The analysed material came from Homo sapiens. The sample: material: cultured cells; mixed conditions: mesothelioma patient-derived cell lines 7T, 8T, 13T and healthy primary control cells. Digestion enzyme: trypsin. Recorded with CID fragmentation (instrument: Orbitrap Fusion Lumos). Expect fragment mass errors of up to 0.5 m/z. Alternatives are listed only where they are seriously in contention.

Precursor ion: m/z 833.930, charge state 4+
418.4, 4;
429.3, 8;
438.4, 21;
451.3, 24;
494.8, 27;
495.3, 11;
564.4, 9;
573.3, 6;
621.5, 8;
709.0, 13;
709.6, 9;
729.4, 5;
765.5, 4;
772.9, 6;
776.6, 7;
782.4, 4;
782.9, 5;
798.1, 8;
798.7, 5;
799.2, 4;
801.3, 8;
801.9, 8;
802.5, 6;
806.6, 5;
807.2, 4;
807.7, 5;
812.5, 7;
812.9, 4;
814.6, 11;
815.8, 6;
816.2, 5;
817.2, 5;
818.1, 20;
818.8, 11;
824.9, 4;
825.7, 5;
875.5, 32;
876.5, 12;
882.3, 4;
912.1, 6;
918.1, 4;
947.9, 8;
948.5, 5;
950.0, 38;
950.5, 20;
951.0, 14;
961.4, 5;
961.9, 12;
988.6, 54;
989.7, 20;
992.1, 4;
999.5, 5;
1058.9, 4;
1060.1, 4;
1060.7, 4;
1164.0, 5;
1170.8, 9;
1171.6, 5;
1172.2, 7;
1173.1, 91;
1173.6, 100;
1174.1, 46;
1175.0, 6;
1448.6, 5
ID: [TMTpro]-QASVGAGIPYSVPAWSC[Carbamidomethyl]QMIC[Carbamidomethyl]GSGLK[TMTpro] (strong, 90%)
PTMs: a TMTpro tag on the N-terminus, carbamidomethylation on C17, carbamidomethylation on C21 and a TMTpro tag on K26
Formula: C134[13C]14H236N34[15N]4O42S3
Calculated mass: 3331.7013 Da
Matched intensity: 44%
From protein: Acetyl-CoA acetyltransferase, cytosolic (ACAT2, Q9BWD1)
Position in protein: 72-97
Taxon: Homo sapiens
Precursor neutral mass: 3331.691 Da
Order not fixed by the main ion series: Q1-G7, P9-S11, P13-A14, S16-C21, G22-S23
Peak annotations: 1173.1 y_18++ | 988.6 b_8 | 950.0 y_14++ | 875.5 b_7 | 494.8 b_8++ | 451.3 y_1 | 438.4 b_7++ | 989.7 b_8 M+1 | 876.5 b_7 M+1 | 564.4 y_2 | 801.9 b_14++ | 621.5 y_3 | 573.3 b_3-H2O | 772.9 y_11++ | 999.5 y_15++ | 765.5 y_5